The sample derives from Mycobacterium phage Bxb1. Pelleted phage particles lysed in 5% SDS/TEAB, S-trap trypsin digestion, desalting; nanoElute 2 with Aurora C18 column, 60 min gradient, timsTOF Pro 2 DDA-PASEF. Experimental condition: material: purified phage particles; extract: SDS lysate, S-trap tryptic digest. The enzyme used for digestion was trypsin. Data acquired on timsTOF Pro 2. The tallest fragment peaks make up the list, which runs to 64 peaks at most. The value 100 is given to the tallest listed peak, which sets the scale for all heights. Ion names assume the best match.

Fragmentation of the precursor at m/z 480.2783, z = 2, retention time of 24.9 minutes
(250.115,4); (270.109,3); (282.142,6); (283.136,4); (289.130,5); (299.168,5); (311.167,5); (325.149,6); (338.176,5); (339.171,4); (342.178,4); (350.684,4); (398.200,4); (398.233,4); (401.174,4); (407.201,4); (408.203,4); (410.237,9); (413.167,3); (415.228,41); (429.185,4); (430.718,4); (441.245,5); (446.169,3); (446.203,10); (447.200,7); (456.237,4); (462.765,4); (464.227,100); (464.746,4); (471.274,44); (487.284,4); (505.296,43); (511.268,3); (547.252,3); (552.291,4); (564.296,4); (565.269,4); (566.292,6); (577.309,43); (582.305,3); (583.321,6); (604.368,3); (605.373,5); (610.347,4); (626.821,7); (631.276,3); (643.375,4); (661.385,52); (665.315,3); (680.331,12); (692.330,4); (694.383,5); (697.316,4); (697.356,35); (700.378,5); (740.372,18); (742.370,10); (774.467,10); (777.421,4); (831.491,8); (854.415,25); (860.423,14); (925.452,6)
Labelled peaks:
- 505.296: y5
- 604.368: y6
- 661.385: y7
- 774.467: y8
- 831.491: y9
- 299.168: b3
- 487.284: y5-H2O
- 643.375: y7-H2O
- 282.142: b3-NH3
- 694.383: b8-H2O
- 471.274: precursor-H2O++
Interpretation: QGLGVSGLTK
P(correct): 0.99
PTMs: none
Elemental formula: C41H74N12O14
Mass error: -2.8 ppm
Protein's organism: Mycobacterium phage
Order not fixed by the main ion series: S6-K10